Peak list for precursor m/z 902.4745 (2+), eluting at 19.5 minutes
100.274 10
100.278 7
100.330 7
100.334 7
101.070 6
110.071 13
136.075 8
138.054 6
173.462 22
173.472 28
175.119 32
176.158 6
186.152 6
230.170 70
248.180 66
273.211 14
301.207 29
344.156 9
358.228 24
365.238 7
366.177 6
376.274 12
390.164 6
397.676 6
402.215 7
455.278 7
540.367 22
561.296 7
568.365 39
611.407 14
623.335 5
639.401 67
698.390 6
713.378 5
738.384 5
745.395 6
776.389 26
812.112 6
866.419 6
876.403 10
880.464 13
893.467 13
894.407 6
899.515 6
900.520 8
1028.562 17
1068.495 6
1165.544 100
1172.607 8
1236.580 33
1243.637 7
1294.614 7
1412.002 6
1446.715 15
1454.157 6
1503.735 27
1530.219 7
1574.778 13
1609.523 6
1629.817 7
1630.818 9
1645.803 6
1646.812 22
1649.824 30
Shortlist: {"(tmt)-AGPLAPYEGSATVGER": "confident"}
PTMs: a TMT 6/10/11-plex tag on the N-terminus; Precursor mass error: -1.2 ppm; Intensity explained: 61%; Bonds covered: 11 of 15; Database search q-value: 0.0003; Protein: Uncharacterized protein (CTHT_0012170, G0S132); Species: Chaetomium thermophilum
Matched peaks:
- 136.075: immonium Y
- 175.119: y1
- 230.170: cleaved tag
- 273.211: a1
- 301.207: b1
- 344.156: y3-17
- 358.228: b2
- 390.164: int. PYE
- 455.278: b3
- 540.367: a4
- 561.296: y5
- 568.365: b4
- 611.407: a5
- 639.401: b5
- 776.389: y8
- 893.467: parent-18^2
- 899.515: b7
- 1028.562: b8
- 1068.495: y10
- 1165.544: y11
- 1172.607: b10
- 1236.580: y12
- 1243.637: b11
- 1446.715: y14
- 1503.735: y15
- 1629.817: b15
- 1630.818: b15 isotope

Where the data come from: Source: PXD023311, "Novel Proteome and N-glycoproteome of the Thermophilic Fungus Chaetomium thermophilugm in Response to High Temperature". Sample origin: Thermochaetoides thermophila. The sample: strain: CGMCC 3.17990; material: mycelium; medium: CCM medium; time: 3 days growth; temperature: 30, 50 and 55 °C mixed in one TMT set; fraction: 13. Proteins were subjected to digestion with trypsin. Fragment spectra were generated by HCD and measured on Q Exactive Plus.